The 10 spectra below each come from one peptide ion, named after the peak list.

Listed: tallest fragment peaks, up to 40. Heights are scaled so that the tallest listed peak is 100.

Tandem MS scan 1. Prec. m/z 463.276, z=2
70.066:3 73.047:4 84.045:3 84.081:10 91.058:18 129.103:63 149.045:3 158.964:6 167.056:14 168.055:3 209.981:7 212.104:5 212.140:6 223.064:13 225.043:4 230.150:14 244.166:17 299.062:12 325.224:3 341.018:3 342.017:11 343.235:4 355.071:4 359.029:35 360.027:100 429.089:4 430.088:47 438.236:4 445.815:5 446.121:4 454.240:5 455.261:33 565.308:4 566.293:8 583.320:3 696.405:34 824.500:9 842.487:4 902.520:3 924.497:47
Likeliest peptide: TKLQPNPK 99%
Backbone bonds with an ion: 5 of 7
Matched peaks:
mz,ion
70.066,P immonium
84.045,Q-NH3 immonium
84.081,K-NH3 immonium
129.103,y1-H2O
212.140,b2-H2O
230.150,b2
244.166,y2
325.224,b3-H2O
343.235,b3
438.236,y4-NH3
455.261,y4
566.293,y5-NH3
583.320,y5
696.405,y6
824.500,y7

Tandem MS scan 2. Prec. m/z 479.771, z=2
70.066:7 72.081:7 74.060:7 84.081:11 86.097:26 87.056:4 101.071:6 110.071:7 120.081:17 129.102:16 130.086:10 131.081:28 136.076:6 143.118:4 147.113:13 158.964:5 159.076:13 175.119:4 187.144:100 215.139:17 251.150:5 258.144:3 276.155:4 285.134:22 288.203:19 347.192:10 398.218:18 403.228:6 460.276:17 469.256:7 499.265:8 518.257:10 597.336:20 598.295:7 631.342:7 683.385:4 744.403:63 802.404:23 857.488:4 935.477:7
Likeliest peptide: TIFHIAEK 99%
Backbone bonds with an ion: 7 of 7
Matched peaks:
mz,ion
74.060,a1
84.081,K-NH3 immonium
86.097,L/I immonium
110.071,H immonium
120.081,F immonium
129.102,y1-H2O
130.086,y1-NH3
147.113,y1
187.144,a2
215.139,b2
251.150,int(HI)
258.144,y2-H2O
276.155,y2
285.134,int(FH)
347.192,y3
398.218,int(IFH)
460.276,y4
469.256,int(FHIA)
499.265,b4
597.336,y5
683.385,b6
744.403,y6
857.488,y7

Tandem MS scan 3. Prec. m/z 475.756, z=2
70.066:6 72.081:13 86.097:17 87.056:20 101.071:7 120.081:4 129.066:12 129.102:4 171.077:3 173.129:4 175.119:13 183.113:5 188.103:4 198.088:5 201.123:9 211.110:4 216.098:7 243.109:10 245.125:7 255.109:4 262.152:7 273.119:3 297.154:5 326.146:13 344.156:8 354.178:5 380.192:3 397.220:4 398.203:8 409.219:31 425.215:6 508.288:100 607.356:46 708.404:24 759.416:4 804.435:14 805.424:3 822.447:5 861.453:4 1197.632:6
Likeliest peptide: AGNTVVFSR 99%
Backbone bonds with an ion: 7 of 8
Matched peaks:
mz,ion
72.081,V immonium
87.056,N immonium
101.071,a2
120.081,F immonium
129.066,b2
173.129,int(TV-CO)
175.119,y1
183.113,int(TV-H2O)
188.103,int(NT-CO)
198.088,int(NT-H2O)
201.123,int(TV)
216.098,int(NT)
243.109,b3
245.125,y2-NH3
255.109,int(GNT-H2O)
262.152,y2
273.119,int(GNT)
326.146,b4-H2O
344.156,b4
409.219,y3
425.215,b5-H2O
508.288,y4
607.356,y5
708.404,y6
804.435,y7-H2O
805.424,y7-NH3
822.447,y7
861.453,y8-H2O

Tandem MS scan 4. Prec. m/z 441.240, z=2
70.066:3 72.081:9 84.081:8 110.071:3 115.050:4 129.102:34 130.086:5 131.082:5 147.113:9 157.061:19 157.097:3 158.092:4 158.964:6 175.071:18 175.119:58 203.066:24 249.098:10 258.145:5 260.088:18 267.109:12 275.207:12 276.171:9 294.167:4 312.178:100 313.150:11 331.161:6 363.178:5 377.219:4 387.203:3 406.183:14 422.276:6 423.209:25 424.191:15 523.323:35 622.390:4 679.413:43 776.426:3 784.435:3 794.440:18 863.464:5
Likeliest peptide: SDGVTFKK 99%
Backbone bonds with an ion: 7 of 7
Matched peaks:
mz,ion
72.081,V immonium
84.081,K-NH3 immonium
129.102,y1-H2O
130.086,y1-NH3
147.113,y1
175.071,a2
203.066,b2
258.145,int(GVT)
260.088,b3
275.207,y2
377.219,int(TFK)
422.276,y3
523.323,y4
622.390,y5
679.413,y6
776.426,y7-H2O
794.440,y7

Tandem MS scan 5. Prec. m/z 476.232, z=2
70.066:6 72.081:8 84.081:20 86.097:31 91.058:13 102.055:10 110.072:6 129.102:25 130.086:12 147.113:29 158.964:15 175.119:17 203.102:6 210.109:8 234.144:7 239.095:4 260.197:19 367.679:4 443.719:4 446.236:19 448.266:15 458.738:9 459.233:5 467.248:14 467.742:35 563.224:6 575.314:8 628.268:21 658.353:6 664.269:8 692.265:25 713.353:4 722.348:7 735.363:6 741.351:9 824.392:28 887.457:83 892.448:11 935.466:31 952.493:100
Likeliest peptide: RGDSM[Oxidation]EIK 90%
Backbone bonds with an ion: 3 of 7
Matched peaks:
mz,ion
84.081,K-NH3 immonium
86.097,L/I immonium
102.055,E immonium
129.102,y1-H2O
130.086,y1-NH3
147.113,y1
260.197,y2
563.224,b5
628.268,b6-CH4SO
664.269,a6
692.265,b6
741.351,b7-CH4SO

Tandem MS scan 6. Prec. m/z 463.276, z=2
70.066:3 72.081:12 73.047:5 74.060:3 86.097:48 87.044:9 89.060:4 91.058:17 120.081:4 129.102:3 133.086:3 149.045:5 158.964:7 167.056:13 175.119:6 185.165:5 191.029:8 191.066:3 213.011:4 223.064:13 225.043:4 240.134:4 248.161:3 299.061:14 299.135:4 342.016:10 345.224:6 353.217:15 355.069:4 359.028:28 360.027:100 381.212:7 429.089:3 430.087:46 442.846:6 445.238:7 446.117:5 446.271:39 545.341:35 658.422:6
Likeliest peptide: [Gln->pyro-Glu]-QGVIVTGIR 99%
Backbone bonds with an ion: 5 of 8
Matched peaks:
mz,ion
72.081,V immonium
74.060,T immonium
86.097,L/I immonium
175.119,y1
240.134,a3
345.224,y3
353.217,a4
381.212,b4
446.271,y4
545.341,y5
658.422,y6

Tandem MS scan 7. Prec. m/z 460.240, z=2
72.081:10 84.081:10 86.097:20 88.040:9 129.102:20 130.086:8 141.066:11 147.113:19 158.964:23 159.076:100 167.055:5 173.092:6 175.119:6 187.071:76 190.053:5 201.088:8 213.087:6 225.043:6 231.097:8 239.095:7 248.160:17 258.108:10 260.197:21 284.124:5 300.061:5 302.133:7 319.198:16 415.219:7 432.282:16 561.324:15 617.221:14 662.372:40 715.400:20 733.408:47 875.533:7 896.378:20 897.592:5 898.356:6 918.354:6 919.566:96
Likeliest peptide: DAATEIATK 99%
Backbone bonds with an ion: 7 of 8
Matched peaks:
mz,ion
84.081,K-NH3 immonium
86.097,L/I immonium
88.040,a1
129.102,y1-H2O
130.086,y1-NH3
147.113,y1
159.076,a2
173.092,int(AT)
187.071,b2
213.087,int(TE-H2O)
231.097,int(TE)
248.160,y2
258.108,b3
284.124,int(ATE-H2O)
302.133,int(ATE)
319.198,y3
415.219,int(ATEI)
432.282,y4
561.324,y5
662.372,y6
715.400,y7-H2O
733.408,y7

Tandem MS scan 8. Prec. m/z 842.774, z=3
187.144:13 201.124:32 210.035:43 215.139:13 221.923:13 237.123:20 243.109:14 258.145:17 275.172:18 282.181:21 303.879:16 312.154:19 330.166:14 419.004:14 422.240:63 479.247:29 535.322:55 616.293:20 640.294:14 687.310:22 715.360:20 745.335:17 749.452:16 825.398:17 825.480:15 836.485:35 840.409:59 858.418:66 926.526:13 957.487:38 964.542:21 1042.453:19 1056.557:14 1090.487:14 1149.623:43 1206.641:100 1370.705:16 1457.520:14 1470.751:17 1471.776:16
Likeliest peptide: ELKDGDSIVVTYGGQQSTILFQK 99%
Backbone bonds with an ion: 12 of 22
Matched peaks:
mz,ion
201.124,int(SI)
215.139,a2
243.109,int(GGQ)
258.145,y2-NH3
275.172,y2
422.240,y3
479.247,b9++
535.322,y4
640.294,b6-H2O
745.335,b7
749.452,y6
836.485,y7
840.409,b8-H2O
858.418,b8
957.487,b9
964.542,y8
1056.557,b10
1149.623,y10
1206.641,y11
1470.751,y13

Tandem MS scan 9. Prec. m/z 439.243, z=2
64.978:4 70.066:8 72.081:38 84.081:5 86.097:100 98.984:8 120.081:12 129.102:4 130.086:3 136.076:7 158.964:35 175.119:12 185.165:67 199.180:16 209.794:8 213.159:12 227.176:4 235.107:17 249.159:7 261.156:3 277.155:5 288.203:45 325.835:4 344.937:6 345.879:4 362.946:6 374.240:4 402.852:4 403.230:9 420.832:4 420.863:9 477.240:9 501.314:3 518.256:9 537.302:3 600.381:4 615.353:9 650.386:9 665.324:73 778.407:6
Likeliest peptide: VIFDDLR 99%
Backbone bonds with an ion: 6 of 6
Matched peaks:
mz,ion
72.081,V immonium
86.097,L/I immonium
120.081,F immonium
175.119,y1
185.165,a2
213.159,b2
288.203,y2
403.230,y3
518.256,y4
665.324,y5
778.407,y6

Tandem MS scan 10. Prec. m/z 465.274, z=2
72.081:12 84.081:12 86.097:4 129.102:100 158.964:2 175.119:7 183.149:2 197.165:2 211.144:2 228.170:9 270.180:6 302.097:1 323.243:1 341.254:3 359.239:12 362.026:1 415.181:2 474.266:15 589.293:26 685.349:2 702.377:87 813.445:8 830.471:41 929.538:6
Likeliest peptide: VKLDDALR 99%
Backbone bonds with an ion: 6 of 7
Matched peaks:
mz,ion
72.081,V immonium
84.081,K-NH3 immonium
86.097,L/I immonium
175.119,y1
211.144,b2-NH3
228.170,b2
302.097,int(DDA)
323.243,b3-H2O
341.254,b3
359.239,y3
415.181,int(LDDA)
474.266,y4
589.293,y5
685.349,y6-NH3
702.377,y6
813.445,y7-NH3
830.471,y7
929.538,precursor

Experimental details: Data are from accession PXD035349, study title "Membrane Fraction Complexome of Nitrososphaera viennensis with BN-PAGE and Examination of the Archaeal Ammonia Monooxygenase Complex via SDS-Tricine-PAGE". The sample originates from Nitrososphaera viennensis EN76. The study characterises the membrane protein complexes of the ammonia-oxidizing archaeon Nitrososphaera viennensis to determine the subunit composition of the ammonia monooxygenase (AMO) complex. Membrane proteins from bioreactor-grown cells were separated by blue native PAGE, and gel bands were analysed by proteomics. The main AMO band was further resolved by SDS-Tricine-PAGE, and an AmoC band was digested with trypsin, chymotrypsin or GluC to distinguish AmoC homologs. enzyme=trypsin. Source instrument: Q Exactive HF. Peaks come from MaxQuant's processed lists, in which most multiply charged fragments are given as 1+.